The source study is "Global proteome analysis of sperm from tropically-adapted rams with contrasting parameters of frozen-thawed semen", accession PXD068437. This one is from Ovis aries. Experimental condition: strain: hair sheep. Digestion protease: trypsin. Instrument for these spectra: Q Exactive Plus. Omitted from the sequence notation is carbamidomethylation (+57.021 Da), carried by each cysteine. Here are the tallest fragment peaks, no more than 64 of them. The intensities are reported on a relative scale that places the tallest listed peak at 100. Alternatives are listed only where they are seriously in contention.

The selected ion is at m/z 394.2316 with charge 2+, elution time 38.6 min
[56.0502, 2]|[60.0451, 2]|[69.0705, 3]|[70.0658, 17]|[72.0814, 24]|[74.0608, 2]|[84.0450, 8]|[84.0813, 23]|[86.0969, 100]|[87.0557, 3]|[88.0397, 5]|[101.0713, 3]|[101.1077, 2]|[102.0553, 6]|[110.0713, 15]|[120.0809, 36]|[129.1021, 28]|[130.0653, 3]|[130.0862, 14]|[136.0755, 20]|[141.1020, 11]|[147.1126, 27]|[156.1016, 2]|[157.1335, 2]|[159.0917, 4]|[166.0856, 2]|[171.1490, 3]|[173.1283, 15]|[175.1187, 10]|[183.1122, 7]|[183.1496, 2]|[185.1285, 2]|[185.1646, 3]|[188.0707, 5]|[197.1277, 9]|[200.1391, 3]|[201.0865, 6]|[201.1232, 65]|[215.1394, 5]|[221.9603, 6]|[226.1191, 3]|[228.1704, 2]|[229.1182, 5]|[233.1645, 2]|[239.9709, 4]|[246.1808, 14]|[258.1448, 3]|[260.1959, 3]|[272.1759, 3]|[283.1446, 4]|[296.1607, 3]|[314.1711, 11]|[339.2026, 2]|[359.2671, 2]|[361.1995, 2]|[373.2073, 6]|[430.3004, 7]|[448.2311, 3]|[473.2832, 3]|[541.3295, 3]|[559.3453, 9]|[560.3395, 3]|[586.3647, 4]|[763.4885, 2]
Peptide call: DLEALVK
Est. probability: 0.98
Formula: C35H62N8O12
Calculated mass: 786.4487 Da
Error: -0.1 ppm
Matched intensity: 61%
Cleavages seen: 5 of 6
Precursor neutral mass: 786.449 Da
Order taken from the database: D1-L2
Annotated peaks: {"V immonium": 72.0814, "E-H2O immonium": 84.0450, "K-NH3 immonium": 84.0813, "L/I immonium": 86.0969, "a1": 88.0397, "K immonium": 101.1077, "E immonium": 102.0553, "y1-H2O": 129.1021, "y1-NH3": 130.0862, "y1": 147.1126, "internal AL-CO": 157.1335, "internal AL": 185.1285, "internal EA": 201.0865, "a2": 201.1232, "y2-H2O": 228.1704, "b2": 229.1182, "y2": 246.1808, "internal LEA-H2O": 296.1607, "internal LEA": 314.1711, "y3": 359.2671, "y4": 430.3004, "y5-H2O": 541.3295, "y5": 559.3453}